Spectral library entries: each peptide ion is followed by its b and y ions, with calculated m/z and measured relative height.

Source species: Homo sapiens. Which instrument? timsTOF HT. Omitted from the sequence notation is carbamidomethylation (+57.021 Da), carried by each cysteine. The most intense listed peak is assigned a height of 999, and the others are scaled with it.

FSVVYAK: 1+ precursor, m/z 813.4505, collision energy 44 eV
[381.213,999] y3
[433.245,947] b4
[480.282,700] y4
[579.350,739] y5
[596.308,571] b5

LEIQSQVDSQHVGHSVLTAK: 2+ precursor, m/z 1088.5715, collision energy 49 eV
[356.218,602] b3
[432.282,999] y4
[798.436,917] b7
[812.462,753] y8
[913.463,657] b8
[1048.590,547] y10
[1265.612,602] b11
[1378.707,547] y13
[1477.776,602] y14

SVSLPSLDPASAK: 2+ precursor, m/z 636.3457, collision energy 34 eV
[218.150,17] y2
[274.140,120] b3
[305.182,22] y3
[376.219,16] y4
[387.224,23] b4
[473.272,429] y5
[484.277,11] b5
[571.309,7] b6
[588.299,77] y6
[684.393,4] b7
[701.383,66] y7
[788.415,89] y8
[799.420,7] b8
[885.468,999] y9
[967.509,7] b10
[998.552,48] y10
[1054.542,7] b11
[1085.584,83] y11

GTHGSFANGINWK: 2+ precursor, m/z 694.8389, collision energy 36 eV
[333.192,999] y2
[447.235,306] y3
[560.319,756] y4
[587.257,432] b6
[658.294,747] b7
[731.383,594] y6
[772.337,891] b8
[829.359,378] b9
[942.443,279] b10
[949.489,441] y8
[1093.542,684] y10
[1242.565,324] b12

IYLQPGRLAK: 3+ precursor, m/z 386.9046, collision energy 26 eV
[277.155,129] b2
[321.208,209] y6^2+
[390.239,165] b3
[523.311,156] y9^2+
[544.357,129] y5
[641.409,999] y6
[769.468,461] y7
[882.552,194] y8

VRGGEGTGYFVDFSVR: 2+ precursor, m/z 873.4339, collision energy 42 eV
[361.219,671] y3
[499.262,264] b5
[508.288,999] y4
[869.452,400] y7
[877.416,512] b9
[1024.485,360] b10
[1032.515,296] y8
[1089.536,296] y9
[1123.553,312] b11
[1190.584,496] y10
[1238.580,400] b12
[1247.605,184] y11
[1376.648,208] y12
[1433.670,591] y13
[1472.680,567] b14
[1490.691,384] y14